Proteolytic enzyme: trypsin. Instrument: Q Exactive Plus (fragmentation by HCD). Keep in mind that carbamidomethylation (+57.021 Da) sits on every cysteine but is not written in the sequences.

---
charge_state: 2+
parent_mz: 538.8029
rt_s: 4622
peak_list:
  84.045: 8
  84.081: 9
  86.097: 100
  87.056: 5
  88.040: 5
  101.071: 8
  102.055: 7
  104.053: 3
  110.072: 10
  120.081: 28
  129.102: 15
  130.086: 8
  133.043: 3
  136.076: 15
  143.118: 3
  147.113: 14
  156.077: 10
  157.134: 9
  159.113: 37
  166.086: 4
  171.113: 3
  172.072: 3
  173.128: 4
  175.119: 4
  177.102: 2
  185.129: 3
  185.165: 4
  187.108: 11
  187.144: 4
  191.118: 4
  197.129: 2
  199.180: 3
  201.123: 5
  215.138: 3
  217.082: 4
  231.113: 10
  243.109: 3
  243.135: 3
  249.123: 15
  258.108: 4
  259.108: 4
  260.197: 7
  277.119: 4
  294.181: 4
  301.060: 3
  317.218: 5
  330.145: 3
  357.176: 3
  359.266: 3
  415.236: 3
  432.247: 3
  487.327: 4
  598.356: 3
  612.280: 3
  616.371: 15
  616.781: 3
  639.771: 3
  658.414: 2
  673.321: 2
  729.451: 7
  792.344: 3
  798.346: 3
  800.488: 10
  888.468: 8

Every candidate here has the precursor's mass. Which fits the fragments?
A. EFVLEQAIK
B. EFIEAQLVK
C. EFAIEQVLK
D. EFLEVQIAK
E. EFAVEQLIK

C, peptide EFAIEQVLK.

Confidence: 99%
Labelled peaks: {"imm(L/I)": 86.097, "imm(F)": 120.081, "y5": 616.371, "a2": 249.123, "y1-18": 129.102, "y1": 147.113, "y7": 800.488, "imm(K-17)": 84.081, "int. AI-28": 157.134, "imm(E-18)": 84.045, "imm(Q)": 101.071, "y1-17": 130.086, "a1": 102.055, "y6": 729.451, "y2": 260.197, "y4": 487.327, "b2-18": 259.108, "int. EQ": 258.108, "b2": 277.119, "int. AI": 185.129, "int. IE-28": 215.138, "b3-18": 330.145, "y5-18": 598.356, "int. EQV": 357.176, "int. IE": 243.135, "y3": 359.266}